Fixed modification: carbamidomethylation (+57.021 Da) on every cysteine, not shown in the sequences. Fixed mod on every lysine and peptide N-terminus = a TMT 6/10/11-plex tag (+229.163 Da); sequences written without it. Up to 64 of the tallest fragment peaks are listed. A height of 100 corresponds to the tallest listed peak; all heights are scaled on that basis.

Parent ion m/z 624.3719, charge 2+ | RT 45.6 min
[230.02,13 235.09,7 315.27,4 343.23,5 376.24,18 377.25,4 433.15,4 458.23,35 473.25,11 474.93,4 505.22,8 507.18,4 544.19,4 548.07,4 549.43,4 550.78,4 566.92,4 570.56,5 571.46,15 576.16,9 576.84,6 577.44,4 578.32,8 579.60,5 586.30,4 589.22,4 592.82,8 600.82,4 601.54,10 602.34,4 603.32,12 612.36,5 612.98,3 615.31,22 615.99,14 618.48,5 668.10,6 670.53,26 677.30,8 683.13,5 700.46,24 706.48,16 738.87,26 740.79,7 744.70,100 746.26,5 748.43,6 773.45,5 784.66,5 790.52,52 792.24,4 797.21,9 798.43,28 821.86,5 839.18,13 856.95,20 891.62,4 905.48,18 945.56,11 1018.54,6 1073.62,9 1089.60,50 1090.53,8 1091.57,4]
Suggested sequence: LDLVQFQR
P(correct): 99%
Other contenders: none in contention
Molecular formula: C54[13C]4H95N14[15N]O15 | Calculated mass: 1246.7237 Da | Mass error: +4.5 ppm | Matched intensity: 33% | Protein: Trehalose-6-phosphate synthase (otsA, Q8XCE7) | Neutral mass: 1246.729 Da
Fragment annotation: a1 at 315.27, b1 at 343.23, y3-NH3 at 433.15, b2 at 458.23, b3 at 571.46, y4 at 578.32, precursor-H2O 2+ at 615.31, b4 at 670.53, y5 at 677.30, y6-NH3 at 773.45, y6 at 790.52, b5 at 798.43, y7 at 905.48, b6 at 945.56, b7 at 1073.62

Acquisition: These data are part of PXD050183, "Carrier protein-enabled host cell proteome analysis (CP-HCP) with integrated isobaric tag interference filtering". The sample material stems from Escherichia coli. The study tests how a high-abundance recombinant protein (BSA) interferes with quantification of E. coli host cell proteins in TMT-multiplexed carrier-proteome experiments. It compares MS2 and MS3 (SPS with real-time search) acquisition methods and introduces an interference detection channel to flag co-isolation and co-fragmentation. Sample details: strain: DH5-alpha; material: cell lysate digest; medium: LB broth. The peptides come from proteins digested with trypsin. The instrument was Orbitrap Fusion, and the fragmentation method was CID. Fragment masses are of low resolution, good to about 0.5 m/z.